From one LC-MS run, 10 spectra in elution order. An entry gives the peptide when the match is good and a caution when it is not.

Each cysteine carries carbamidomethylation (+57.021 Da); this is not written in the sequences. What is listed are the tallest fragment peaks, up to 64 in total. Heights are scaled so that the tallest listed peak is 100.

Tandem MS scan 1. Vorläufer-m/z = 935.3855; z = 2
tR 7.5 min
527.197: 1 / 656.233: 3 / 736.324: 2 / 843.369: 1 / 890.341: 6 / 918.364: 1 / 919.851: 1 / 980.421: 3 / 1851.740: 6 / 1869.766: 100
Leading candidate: GNFASTHQHPHEQCGY (prob. 0.90)
PTMs: only the fixed ones
Cleavages seen: 5 of 15
What each peak is:
1869.77,parent
890.34,y7
656.23,y5
980.42,b9
736.32,b13^2+
527.20,y4
843.37,b8

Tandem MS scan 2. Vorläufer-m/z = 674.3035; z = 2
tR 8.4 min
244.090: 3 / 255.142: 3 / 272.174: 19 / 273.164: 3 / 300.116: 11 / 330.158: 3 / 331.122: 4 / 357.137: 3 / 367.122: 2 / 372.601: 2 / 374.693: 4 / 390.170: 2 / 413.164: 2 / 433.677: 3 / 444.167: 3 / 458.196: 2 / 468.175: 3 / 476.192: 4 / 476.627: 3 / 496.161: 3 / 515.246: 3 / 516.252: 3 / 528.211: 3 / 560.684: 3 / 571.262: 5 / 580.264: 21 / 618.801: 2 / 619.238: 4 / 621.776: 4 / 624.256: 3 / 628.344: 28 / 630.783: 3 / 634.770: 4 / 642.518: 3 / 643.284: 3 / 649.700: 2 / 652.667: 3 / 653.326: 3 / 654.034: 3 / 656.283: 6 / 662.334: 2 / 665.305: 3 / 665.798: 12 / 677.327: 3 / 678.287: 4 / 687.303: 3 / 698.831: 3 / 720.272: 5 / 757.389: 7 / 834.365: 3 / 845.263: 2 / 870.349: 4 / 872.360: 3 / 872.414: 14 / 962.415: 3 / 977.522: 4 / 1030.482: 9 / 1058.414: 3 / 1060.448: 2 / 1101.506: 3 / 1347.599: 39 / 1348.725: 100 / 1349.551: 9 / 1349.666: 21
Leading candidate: STEGTN[+0.9840]EIQDPR (prob. 0.99)
PTMs: deamidation on N6
Cleavages seen: 7 of 11
What each peak is:
1347.60,parent
628.34,y5
580.26,y10^2+
272.17,y2
872.41,y7
665.80,parent-NH3^2+
300.12,b3-H2O
1030.48,y9
757.39,y6
720.27,b7
571.26,y10-H2O^2+
476.19,b5
621.78,y11-H2O^2+
255.14,y2-NH3
1058.41,b10-H2O
357.14,b4-H2O
630.78,y11^2+
665.31,parent-H2O^2+
458.20,b5-H2O

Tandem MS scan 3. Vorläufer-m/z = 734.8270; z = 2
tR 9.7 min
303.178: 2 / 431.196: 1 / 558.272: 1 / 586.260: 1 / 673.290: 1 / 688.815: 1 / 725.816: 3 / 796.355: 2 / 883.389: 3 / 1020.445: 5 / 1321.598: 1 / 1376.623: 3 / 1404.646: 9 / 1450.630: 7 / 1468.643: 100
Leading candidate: M[+15.9949]STIHSYTNDQR (prob. 0.90)
PTMs: oxidation on M1
Cleavages seen: 5 of 11
What each peak is:
1468.64,parent
1020.45,y8
883.39,y7
725.82,parent-H2O^2+
303.18,y2
796.36,y6
558.27,y9-H2O^2+
1321.60,y11
431.20,b4-H2O
673.29,b6
586.26,b5

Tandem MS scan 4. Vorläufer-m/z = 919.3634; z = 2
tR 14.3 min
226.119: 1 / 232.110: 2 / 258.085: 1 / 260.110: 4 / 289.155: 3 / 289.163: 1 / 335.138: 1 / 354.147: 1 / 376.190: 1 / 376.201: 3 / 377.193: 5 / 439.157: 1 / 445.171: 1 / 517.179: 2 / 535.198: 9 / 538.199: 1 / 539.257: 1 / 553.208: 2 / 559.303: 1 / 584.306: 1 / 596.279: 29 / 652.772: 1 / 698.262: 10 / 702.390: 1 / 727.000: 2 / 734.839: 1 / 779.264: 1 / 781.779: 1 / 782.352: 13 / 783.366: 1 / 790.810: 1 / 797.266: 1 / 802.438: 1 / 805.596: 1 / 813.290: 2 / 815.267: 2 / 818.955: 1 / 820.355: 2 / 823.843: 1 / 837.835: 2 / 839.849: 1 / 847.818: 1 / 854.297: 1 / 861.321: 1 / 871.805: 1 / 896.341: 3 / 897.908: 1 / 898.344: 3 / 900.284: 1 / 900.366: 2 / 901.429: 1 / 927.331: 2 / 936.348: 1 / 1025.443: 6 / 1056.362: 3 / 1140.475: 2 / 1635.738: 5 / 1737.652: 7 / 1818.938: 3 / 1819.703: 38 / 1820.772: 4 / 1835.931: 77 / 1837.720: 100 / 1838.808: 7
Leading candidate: VCGW[+31.9898]YDNEWGYSNR (prob. 0.90)
PTMs: dioxidation on W4
Cleavages seen: 10 of 13
What each peak is:
1837.72,parent
596.28,y5
782.35,y6
698.26,b5
535.20,b4
1025.44,y8
260.11,b2
1056.36,b8
813.29,b6
232.11,a2
1140.48,y9
517.18,b4-H2O
927.33,b7
539.26,y4
376.19,y3
289.16,y2
861.32,y13-NH3^2+

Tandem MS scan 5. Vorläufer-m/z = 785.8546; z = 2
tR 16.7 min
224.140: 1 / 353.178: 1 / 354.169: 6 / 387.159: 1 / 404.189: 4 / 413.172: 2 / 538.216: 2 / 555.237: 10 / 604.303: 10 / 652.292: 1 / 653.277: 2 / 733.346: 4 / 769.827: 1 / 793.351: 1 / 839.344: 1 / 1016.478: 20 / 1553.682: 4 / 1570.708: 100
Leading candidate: QLES[-18.0106]DPWESINDR (prob. 0.45); or QLESD[-18.0106]PWESINDR (prob. 0.35); or QLE[-18.0106]SDPWESINDR (prob. 0.10)
The fragments leave the site open.
What each peak is for the leading candidate:
1570.71,parent
1016.48,y8
604.30,y5
555.24,b5
354.17,b3-NH3
733.35,y6
404.19,y3
538.22,b5-NH3
224.14,b2-H2O
387.16,y3-NH3
652.29,b6
353.18,b3-H2O

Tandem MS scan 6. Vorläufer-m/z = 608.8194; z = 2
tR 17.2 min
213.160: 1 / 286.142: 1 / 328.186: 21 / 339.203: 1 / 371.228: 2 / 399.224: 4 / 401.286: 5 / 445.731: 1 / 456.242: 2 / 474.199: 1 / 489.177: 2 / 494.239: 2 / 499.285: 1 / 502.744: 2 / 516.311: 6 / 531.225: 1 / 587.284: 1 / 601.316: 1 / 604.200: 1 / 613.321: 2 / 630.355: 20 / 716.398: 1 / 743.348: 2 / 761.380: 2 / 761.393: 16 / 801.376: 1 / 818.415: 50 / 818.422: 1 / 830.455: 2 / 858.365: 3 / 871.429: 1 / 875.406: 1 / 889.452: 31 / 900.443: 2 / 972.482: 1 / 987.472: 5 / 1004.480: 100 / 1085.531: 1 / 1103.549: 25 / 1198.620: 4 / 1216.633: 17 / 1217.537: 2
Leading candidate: IVDAGMNDLIR (prob. 0.99)
PTMs: none
Cleavages seen: 8 of 10
What each peak is:
1004.48,y9
889.45,y8
1103.55,y10
328.19,b3
630.36,y5
1216.63,parent
761.39,y6
516.31,y4
401.29,y3
399.22,b4
456.24,b5
502.74,y9^2+
371.23,a4
213.16,b2
818.42,y7
474.20,int. MNDL
499.29,y4-NH3
1085.53,y10-H2O
587.28,b6

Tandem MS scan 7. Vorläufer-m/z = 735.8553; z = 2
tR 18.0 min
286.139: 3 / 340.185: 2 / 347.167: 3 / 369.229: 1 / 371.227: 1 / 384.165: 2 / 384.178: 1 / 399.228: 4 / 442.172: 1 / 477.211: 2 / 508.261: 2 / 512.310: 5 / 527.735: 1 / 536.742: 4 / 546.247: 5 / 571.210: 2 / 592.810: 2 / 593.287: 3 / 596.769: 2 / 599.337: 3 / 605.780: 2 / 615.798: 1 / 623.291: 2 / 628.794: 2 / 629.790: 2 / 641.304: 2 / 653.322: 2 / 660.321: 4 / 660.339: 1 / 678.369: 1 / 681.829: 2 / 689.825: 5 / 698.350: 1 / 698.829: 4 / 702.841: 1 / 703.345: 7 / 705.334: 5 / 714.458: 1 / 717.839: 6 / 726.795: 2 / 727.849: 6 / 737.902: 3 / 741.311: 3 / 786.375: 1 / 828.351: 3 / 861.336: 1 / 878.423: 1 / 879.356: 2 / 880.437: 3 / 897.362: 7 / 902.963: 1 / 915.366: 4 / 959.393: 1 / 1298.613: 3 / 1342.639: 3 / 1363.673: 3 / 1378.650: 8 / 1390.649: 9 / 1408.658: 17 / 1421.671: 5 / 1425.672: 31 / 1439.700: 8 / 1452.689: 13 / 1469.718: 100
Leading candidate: AVDIISSTLAEGDR + an aluminium ion in place of three protons (+23.958 Da) (site open) (prob. 0.40)
What each peak is:
512.31,b5
399.23,b4
536.74,y10^2+
593.29,y11^2+
286.14,b3
347.17,y3
599.34,b6
571.21,y5
384.17,y7-H2O^2+
371.23,a4
527.74,y10-H2O^2+
959.39,y9

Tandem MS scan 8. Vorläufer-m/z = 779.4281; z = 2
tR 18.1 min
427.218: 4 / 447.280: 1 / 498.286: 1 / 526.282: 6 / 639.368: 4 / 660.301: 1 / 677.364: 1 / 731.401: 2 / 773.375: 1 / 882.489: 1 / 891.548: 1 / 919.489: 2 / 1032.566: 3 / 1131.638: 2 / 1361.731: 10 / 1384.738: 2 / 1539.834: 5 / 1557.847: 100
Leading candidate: PVTEVIKDTEWLK (prob. 0.90)
PTMs: none
Cleavages seen: 5 of 12
What each peak is:
1557.85,parent
1361.73,y11
526.28,b5
427.22,b4
639.37,b6
1032.57,y8
919.49,y7
1131.64,y9
773.38,y6-H2O
882.49,b8

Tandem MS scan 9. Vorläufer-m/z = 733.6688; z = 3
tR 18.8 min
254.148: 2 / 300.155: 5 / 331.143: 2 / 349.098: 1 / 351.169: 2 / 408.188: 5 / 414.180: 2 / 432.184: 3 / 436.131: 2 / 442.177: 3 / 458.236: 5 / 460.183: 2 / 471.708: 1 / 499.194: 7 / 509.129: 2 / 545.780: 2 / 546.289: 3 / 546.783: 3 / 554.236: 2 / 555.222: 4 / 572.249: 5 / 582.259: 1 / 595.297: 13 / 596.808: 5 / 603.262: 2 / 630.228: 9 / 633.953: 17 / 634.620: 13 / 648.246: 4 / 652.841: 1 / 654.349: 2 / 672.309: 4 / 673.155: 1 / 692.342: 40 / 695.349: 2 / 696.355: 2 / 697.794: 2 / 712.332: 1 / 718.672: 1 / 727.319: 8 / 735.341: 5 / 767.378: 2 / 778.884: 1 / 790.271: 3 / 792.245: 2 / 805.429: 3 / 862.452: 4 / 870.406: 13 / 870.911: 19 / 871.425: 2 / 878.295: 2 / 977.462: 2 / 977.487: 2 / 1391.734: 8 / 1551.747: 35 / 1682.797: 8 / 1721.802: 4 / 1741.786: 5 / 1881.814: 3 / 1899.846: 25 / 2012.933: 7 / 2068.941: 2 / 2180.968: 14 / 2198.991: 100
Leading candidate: EGICGMCSLTIN[+0.9840]GIPHGPER (prob. 0.99)
PTMs: deamidation on N12
Cleavages seen: 14 of 19
What each peak is:
2198.99,parent
692.34,y6
1551.75,y14
1899.85,y17
870.91,y16^2+ M+1
633.95,y17^3+
870.41,y16^2+
595.30,y5
630.23,b6-H2O
1391.73,y13
1682.80,y15
499.19,b5-H2O
2012.93,y18
300.16,b3
1741.79,b16
458.24,y4
862.45,y8
1721.80,y16-H2O
648.25,b6
790.27,b7-H2O
1881.81,y17-H2O
805.43,y7
442.18,b4-H2O
509.13,int. CGMC
696.36,y13^2+
767.38,y14-H2O^2+
545.78,y10^2+
436.13,int. GMCS
331.14,int. GIC
977.49,y9
460.18,b4
349.10,int. CGM
652.84,y12^2+

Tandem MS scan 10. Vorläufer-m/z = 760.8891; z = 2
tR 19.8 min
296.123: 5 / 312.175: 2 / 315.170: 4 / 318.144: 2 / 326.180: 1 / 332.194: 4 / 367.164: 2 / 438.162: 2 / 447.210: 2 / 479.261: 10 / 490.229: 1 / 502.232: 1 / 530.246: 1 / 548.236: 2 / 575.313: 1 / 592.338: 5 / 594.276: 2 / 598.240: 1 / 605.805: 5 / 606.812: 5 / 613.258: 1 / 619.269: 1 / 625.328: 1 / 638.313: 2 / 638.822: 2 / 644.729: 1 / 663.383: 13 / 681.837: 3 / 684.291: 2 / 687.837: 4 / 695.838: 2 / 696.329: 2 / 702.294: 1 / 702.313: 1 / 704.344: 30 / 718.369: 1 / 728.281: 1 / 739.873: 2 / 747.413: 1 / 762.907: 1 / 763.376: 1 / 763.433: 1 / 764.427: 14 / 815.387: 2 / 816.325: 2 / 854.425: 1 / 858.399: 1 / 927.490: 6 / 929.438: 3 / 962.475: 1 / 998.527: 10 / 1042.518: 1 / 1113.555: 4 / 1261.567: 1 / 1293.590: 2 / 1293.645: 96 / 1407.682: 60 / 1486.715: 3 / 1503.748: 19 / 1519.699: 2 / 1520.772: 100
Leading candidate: INT[-18.0106]PDAYTALFNAK (prob. 0.90)
PTMs: dehydration on T3
Cleavages seen: 11 of 13
What each peak is:
1520.77,parent
1293.65,y12
1407.68,y13
704.34,y13^2+
764.43,y7
663.38,y6
998.53,y9
479.26,y4
927.49,y8
592.34,y5
605.81,y11^2+
296.12,int. T[-18.0106]PD
332.19,y3
315.17,y3-NH3
1113.56,y10
929.44,b9
638.82,y12-NH3^2+
638.31,y12-H2O^2+
548.24,int. PDAYT
695.84,y13-NH3^2+
858.40,b8
747.41,y7-NH3
1042.52,b10
575.31,y5-NH3
619.27,int. PDAYTA

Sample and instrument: The material is from Akkermansia muciniphila ATCC BAA-835. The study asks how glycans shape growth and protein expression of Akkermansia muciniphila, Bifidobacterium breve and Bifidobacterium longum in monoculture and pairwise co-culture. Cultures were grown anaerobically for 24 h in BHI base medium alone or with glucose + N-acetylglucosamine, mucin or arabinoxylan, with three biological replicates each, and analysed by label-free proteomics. Sample details: strain: ATCC BAA-835; treatment: monoculture; medium: BHI base medium; material: cell pellet; time: 24 h. Digestion enzyme: trypsin. Measured on timsTOF Pro.